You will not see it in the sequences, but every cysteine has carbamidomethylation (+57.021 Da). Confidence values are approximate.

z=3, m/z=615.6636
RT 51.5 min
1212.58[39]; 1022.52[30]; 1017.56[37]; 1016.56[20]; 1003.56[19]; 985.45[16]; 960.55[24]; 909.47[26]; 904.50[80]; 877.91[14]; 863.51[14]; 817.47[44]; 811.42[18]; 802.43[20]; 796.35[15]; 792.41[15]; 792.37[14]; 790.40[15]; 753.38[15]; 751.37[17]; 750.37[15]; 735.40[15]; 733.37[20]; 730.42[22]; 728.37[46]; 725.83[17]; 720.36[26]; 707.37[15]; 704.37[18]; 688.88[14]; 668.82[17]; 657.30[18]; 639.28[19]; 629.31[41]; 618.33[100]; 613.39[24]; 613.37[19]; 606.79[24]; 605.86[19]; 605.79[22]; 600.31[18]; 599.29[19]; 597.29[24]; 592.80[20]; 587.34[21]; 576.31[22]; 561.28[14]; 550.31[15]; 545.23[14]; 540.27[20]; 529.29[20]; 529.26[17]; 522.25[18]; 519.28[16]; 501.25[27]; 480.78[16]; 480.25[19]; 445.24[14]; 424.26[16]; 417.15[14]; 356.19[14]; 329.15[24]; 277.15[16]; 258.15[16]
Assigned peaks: 730.42: y6; 817.47: y7; 904.50: y8; 1003.56: y9; 501.25: b4; 629.31: b5; 728.37: b6; 600.31: y5-NH3; 550.31: y10-H2O²⁺; 356.19: int QQV
Top candidate: IVCQQVNVSSLEEVIK
How sure: strong, 90%
Molecular formula: C79H137N21O27S; Monoisotopic mass: 1843.9713 Da; Share of listed intensity explained: 23%; Bond coverage: 7 of 15; Measured neutral mass: 1843.969 Da; Order not fixed by the main ion series: I1-Q4, L11-K16

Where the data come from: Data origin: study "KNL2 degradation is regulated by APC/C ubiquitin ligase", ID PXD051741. The sample is from Arabidopsis thaliana. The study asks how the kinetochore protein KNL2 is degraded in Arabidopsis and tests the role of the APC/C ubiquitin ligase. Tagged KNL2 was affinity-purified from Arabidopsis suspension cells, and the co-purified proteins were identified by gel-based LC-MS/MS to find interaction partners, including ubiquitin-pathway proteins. Conditions of this sample: extract: IgG bead affinity purification, in-gel tryptic digest. Cleaved with trypsin. The experiment used maXis as its mass spectrometer.